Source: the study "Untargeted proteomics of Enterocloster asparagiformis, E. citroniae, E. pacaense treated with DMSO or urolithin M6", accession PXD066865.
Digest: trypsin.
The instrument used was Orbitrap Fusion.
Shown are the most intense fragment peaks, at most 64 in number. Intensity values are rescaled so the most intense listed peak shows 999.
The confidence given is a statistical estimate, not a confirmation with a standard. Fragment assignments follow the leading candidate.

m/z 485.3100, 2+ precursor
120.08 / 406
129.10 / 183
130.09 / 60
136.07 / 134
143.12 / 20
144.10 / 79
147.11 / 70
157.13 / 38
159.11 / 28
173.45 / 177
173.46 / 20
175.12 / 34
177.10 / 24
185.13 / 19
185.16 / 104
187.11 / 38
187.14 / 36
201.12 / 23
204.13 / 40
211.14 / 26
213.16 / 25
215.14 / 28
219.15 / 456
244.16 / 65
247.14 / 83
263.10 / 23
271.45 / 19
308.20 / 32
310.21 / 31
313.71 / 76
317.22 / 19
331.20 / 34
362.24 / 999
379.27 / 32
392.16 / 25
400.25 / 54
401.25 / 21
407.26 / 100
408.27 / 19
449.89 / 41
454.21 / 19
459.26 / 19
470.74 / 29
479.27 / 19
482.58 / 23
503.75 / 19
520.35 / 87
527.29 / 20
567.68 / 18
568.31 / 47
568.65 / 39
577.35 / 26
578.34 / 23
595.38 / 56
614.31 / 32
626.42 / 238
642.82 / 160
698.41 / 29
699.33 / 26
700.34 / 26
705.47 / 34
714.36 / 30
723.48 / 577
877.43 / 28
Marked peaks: y1 +K (147.11), y2 +G (204.13), y3 +I (317.22), y6 +PLV (626.42), y6++ (313.71), y7 +P (723.48), y7++ (362.24), b2 +FV (247.14), y1-H2O (129.10), y1-NH3 (130.09), y2-NH3 (187.11), a2 (219.15), int. LV-CO (185.16), int. PL (211.14), int. LV (213.16), int. PPL (308.20), int. PLV (310.21), int. VPPL (407.26), int. PPLVI (520.35), immonium F (120.08)
Best hit: FVPPLVIGK - 98%
Mods: none
Calculated mass: 968.6059 Da
Precursor mass error: -0.5 ppm
Backbone bonds with an ion: 5 of 8
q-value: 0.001
Protein: Acetylornithine aminotransferase (argD, A0ABV1D4P9)
Precursor neutral mass: 968.605 Da
Stretches of unproven order: F1-V2, P4-V6